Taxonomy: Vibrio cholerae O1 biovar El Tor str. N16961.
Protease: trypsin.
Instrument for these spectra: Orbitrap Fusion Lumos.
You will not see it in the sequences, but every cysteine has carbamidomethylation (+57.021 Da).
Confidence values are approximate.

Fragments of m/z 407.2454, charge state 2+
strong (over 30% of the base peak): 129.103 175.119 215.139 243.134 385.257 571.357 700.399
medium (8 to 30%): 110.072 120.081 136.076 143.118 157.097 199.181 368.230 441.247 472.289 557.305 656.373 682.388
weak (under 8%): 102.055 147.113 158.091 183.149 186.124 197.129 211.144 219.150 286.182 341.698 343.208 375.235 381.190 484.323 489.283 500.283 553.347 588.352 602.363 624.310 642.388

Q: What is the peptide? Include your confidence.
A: IEVSPLR
Reliability: 0.99

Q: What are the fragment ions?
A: 175.119 (y1), 385.257 (y3), 472.289 (y4), 571.357 (y5), 286.182 (y5(2+)), 700.399 (y6), 243.134 (b2), 158.091 (y1-NH3), 368.230 (y3-NH3), 553.347 (y5-H2O), 682.388 (y6-H2O), 341.698 (y6-H2O(2+)), 215.139 (a2), 183.149 (int PL-CO), 211.144 (int PL), 102.055 (imm(E))

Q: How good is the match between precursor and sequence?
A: Calculated m/z: 407.2451; error: +0.8 ppm.

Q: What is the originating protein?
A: Sigma-54 dependent response regulator (VC_1522, Q9KRW2), residues 320 to 326.

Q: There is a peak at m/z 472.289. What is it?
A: The signal at m/z 472.289 is annotated y4: the last 4 residues (SPLR), charge 1+.